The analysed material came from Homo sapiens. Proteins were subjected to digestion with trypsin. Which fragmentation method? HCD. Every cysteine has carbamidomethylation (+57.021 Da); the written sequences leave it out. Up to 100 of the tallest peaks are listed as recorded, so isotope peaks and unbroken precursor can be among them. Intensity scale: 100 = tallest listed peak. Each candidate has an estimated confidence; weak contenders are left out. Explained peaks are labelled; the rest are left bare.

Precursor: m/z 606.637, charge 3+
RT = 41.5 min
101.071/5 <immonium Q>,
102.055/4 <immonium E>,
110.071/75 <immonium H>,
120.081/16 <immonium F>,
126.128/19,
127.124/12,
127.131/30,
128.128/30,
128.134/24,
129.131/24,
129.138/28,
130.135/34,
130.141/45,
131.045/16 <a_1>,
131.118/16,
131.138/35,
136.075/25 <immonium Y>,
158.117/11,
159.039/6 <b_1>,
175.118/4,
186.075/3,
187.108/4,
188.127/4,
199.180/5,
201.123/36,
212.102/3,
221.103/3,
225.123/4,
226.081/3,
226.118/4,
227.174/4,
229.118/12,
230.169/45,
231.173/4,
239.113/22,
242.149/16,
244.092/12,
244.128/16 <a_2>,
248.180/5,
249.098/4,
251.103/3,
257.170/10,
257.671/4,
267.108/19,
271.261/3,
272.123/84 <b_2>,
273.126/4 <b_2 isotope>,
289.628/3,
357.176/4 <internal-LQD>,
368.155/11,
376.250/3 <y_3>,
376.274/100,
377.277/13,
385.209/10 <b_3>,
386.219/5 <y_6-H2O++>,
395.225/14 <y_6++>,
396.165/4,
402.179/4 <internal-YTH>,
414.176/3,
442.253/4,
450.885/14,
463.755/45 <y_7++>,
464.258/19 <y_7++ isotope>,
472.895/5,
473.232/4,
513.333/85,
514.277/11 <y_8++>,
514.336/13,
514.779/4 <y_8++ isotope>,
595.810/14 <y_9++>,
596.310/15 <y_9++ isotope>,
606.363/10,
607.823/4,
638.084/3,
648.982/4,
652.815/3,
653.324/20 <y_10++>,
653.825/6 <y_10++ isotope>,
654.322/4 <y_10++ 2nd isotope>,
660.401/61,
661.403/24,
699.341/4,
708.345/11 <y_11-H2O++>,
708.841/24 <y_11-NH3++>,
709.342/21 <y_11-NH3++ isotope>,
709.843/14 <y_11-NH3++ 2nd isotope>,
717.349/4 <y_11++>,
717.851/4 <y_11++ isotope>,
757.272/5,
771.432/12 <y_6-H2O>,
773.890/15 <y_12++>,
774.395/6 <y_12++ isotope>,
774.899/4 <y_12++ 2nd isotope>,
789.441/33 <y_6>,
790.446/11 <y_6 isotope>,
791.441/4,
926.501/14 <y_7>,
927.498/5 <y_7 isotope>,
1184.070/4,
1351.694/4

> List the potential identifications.
[+43.0058]-DILQDYTHEFHKTK, probability 0.90

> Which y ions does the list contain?
y3, y6, y7, y8, y9, y10, y11 and y12.

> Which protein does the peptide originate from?
Golgi SNAP receptor complex member 1 (GOSR1, O95249), residues 113 to 126.

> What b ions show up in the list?
b1, b2 and b3.

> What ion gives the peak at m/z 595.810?
The peak at m/z 595.810 comes from y_9++, that is, the last 9 residues (YTHEFHKTK), charge 2+.